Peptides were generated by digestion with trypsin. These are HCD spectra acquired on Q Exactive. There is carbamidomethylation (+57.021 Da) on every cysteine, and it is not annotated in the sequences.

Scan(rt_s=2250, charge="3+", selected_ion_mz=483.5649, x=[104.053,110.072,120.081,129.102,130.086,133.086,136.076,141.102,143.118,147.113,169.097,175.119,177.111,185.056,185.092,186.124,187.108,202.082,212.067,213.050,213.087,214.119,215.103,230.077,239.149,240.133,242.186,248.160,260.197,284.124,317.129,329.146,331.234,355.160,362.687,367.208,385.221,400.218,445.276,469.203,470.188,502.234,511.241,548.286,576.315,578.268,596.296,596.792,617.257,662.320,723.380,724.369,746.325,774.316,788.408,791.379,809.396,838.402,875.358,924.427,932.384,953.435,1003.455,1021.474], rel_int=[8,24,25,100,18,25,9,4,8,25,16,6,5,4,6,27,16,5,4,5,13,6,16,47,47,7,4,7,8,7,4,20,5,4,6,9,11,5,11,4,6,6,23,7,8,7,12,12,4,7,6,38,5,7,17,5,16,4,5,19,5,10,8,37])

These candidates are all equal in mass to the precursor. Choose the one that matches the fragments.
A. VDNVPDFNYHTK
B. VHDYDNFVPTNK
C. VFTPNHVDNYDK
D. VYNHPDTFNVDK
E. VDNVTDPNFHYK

A, i.e. VDNVPDFNYHTK. b and y ion matches: 11 for A, 1 for B, 1 for C, 3 for D and 5 for E.

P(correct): 99%
Annotation: 129.102 -> y_1-18; 1021.474 -> y_8; 147.113 -> y_1; 120.081 -> immonium F; 110.072 -> immonium H; 511.241 -> y_8^2; 329.146 -> b_3; 924.427 -> y_7; 130.086 -> y_1-17; 187.108 -> a_2; 809.396 -> y_6; 215.103 -> b_2; 385.221 -> y_3; 136.076 -> immonium Y; 367.208 -> y_3-18; 1003.455 -> y_8-18; 548.286 -> y_4; 662.320 -> y_5; 248.160 -> y_2; 502.234 -> y_8-18^2; 791.379 -> y_6-18